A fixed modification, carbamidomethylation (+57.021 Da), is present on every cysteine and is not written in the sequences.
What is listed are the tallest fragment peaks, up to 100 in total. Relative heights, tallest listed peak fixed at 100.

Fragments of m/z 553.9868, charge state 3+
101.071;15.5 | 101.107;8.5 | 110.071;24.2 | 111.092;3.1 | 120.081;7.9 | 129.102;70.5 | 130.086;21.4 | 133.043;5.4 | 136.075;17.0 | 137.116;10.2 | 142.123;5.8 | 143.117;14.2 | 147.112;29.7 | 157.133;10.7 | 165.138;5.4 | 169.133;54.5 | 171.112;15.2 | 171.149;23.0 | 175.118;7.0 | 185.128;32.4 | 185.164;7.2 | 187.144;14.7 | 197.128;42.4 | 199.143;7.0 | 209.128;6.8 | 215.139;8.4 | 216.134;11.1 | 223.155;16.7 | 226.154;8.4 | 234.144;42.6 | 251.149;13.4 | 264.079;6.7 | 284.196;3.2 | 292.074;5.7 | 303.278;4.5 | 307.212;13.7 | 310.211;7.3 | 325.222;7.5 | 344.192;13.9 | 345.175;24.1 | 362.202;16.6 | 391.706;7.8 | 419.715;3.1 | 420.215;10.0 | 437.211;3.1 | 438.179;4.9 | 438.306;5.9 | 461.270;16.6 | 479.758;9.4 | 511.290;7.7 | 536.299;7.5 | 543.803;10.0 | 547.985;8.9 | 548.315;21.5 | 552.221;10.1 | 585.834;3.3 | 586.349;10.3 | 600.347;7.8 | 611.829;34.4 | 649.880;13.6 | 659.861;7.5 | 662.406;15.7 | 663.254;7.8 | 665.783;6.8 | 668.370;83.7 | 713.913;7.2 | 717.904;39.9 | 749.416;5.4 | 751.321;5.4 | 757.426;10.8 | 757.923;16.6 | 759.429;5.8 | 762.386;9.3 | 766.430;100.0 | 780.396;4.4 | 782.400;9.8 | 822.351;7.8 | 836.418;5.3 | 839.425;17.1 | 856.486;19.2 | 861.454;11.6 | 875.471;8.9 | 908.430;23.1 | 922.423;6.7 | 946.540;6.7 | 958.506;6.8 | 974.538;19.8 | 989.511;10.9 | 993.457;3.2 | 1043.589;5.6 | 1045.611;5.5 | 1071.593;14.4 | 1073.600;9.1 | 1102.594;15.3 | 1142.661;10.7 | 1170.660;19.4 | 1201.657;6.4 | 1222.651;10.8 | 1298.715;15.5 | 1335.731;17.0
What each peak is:
* 147.11 = y1
* 234.14 = y2
* 362.20 = y3
* 461.27 = y4
* 759.43 = y7
* 1222.65 = y11
* 611.83 = y11^2
* 1335.73 = y12
* 668.37 = y12^2
* 717.90 = y13^2
* 766.43 = y14^2
* 511.29 = y14^3
* 226.15 = b2
* 325.22 = b3
* 438.31 = b4
* 543.80 = b10^2
* 600.35 = b11^2
* 649.88 = b12^2
* 713.91 = b13^2
* 757.43 = b14^2
* 129.10 = y1-H2O
* 130.09 = y1-NH3
* 216.13 = y2-H2O
* 344.19 = y3-H2O
* 345.18 = y3-NH3
* 659.86 = y12-NH3^2
* 757.92 = y14-NH3^2
* 209.13 = b2-NH3
* 307.21 = b3-H2O
* 101.11 = a1
* 547.99 = precursor-H2O^3
* 548.32 = precursor-NH3^3
* 143.12 = int. LG-CO
* 169.13 = int. PV-CO
* 171.11 = int. LG
* 197.13 = int. PV
* 310.21 = int. PVL
* 101.07 = imm. Q
* 136.08 = imm. Y
Putative IDs:
  KPVLGSYRGQIVQSK (almost certain)
Formula: C74H126N22O21
Monoisotopic mass: 1658.9468 Da
Precursor mass error: -4.9 ppm
Taxon: Homo sapiens
Neutral mass: 1658.939 Da
Order not fixed by the main ion series: G5-R8, G9-Q10

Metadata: The sample was sourced from Homo sapiens. Recorded for this sample: strain: HEK293; material: cells; extract: total proteome; method: SILAC labelling; fraction: 12. The sample was digested using trypsin. Fragmentation type: HCD.